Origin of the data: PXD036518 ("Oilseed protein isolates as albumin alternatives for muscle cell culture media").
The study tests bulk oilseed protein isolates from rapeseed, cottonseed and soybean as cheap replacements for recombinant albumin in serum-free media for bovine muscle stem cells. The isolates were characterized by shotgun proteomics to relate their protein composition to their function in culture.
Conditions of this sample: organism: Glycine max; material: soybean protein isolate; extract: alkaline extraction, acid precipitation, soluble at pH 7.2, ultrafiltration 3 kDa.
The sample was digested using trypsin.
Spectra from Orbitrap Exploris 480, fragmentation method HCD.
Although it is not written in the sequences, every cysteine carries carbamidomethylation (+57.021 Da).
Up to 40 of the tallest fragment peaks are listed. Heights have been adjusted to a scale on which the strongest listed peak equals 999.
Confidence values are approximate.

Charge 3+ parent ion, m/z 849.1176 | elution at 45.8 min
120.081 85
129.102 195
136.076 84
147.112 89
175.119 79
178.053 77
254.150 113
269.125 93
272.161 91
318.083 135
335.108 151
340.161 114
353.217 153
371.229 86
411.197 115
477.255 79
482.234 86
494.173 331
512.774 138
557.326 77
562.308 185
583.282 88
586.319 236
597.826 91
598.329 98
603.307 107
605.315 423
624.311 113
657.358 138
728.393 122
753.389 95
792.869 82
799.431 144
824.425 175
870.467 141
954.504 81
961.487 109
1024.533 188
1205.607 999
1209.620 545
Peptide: unassigned
Observed mass: 2544.331 Da